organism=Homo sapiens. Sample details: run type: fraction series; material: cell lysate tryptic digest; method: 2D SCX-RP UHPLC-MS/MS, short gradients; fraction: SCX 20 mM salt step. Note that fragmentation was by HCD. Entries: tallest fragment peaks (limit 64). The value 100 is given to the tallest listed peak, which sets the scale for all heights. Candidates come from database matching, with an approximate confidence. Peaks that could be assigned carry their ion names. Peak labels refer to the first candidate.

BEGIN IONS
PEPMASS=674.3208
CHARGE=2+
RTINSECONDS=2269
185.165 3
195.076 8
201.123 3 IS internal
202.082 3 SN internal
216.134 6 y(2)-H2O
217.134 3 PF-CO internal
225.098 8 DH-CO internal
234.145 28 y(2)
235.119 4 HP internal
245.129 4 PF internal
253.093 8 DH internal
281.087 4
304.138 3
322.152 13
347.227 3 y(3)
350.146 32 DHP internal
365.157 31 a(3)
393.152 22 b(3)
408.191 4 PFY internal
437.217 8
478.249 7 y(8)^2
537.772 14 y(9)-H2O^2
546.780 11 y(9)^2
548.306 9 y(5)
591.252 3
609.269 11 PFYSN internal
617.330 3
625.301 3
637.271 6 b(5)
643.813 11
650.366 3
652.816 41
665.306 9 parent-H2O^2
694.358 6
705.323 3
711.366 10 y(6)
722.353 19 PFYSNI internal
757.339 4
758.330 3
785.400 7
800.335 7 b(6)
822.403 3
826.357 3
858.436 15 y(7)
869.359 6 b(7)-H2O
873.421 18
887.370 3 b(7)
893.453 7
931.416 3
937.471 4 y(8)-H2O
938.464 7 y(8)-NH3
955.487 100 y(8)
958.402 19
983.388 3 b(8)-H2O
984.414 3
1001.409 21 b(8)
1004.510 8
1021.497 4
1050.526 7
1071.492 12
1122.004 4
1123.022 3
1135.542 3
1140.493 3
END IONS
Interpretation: [Carbamyl]-PDHPFYSNISK, probability 0.99
Chemical formula: C61H86N16O19
Calculated mass: 1346.6255 Da
Intensity explained: 65%
Backbone bonds with an ion: 8 of 10